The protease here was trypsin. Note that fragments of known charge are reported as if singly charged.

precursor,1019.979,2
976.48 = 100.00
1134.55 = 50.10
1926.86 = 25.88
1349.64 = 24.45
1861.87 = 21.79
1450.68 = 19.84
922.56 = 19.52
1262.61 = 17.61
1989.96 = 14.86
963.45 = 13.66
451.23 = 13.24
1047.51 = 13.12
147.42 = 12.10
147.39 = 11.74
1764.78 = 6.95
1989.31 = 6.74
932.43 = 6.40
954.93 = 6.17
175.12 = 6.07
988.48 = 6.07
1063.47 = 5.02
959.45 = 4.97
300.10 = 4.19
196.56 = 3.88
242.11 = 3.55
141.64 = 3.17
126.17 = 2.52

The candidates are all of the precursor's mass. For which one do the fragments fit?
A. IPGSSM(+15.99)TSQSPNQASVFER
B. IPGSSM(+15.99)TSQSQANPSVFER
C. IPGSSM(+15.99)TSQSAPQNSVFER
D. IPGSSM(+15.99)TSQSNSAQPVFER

It's C: IPGSSM(+15.99)TSQSAPQNSVFER. Compare the matched b and y ions: 8 for A, 8 for B, 10 for C and 8 for D.

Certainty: very high, 99%
Annotated peaks: [(175.12, "y1+"), (242.11, "int. PGS"), (451.23, "y3+"), (954.93, "y18-NH3++"), (959.45, "y8-NH3+"), (963.45, "y18++"), (976.48, "y8+"), (1047.51, "y9+"), (1063.47, "b11+"), (1134.55, "y10+"), (1262.61, "y11+"), (1349.64, "y12+"), (1450.68, "y13+"), (1861.87, "y18-CH4SO+")]